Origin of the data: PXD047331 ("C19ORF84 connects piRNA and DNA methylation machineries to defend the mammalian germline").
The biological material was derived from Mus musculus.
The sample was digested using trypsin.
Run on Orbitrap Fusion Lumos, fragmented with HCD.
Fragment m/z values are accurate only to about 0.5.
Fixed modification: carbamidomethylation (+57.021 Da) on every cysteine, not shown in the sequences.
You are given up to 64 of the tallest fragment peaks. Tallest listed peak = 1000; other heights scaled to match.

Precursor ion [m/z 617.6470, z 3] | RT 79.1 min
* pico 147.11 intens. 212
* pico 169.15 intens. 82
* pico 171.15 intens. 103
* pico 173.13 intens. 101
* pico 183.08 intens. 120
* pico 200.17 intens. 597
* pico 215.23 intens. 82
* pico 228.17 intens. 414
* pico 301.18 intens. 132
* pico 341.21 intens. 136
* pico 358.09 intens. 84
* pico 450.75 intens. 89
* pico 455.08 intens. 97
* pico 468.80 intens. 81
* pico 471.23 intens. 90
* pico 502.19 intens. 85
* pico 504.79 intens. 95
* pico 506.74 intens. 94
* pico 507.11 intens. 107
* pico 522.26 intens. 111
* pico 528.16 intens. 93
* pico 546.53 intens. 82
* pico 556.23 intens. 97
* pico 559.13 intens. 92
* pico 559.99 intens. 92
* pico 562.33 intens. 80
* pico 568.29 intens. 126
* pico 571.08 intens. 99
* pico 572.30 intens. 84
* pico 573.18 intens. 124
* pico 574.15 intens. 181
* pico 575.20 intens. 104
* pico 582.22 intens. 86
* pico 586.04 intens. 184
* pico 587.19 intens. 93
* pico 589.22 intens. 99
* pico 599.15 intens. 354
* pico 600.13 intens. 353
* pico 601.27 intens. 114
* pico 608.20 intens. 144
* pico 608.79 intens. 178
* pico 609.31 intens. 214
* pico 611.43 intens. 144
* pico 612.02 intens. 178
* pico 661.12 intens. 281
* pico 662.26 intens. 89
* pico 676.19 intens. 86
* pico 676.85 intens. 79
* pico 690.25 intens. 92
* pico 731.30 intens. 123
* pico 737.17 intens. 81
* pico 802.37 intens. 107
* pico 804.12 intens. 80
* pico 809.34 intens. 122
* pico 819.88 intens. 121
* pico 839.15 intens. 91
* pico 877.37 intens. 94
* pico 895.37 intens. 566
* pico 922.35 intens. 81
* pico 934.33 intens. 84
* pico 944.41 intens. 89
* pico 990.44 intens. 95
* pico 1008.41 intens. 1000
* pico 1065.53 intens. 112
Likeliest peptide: GNHGGVTSEPLAGGLVEEK
Confidence: high
Mods: none
Formula: C78H127N23O29
Precursor error: +1.2 ppm
Bond coverage: 7 of 18
Neutral mass: 1849.919 Da
Order not shown by the fragments: G1-V6, T7-E9, G14-E18
Peak labels: y1 147.11, b10^2+ 468.80, y10^2+ 507.11, b6 522.26, b13^2+ 589.22, y7 731.30, y8 802.37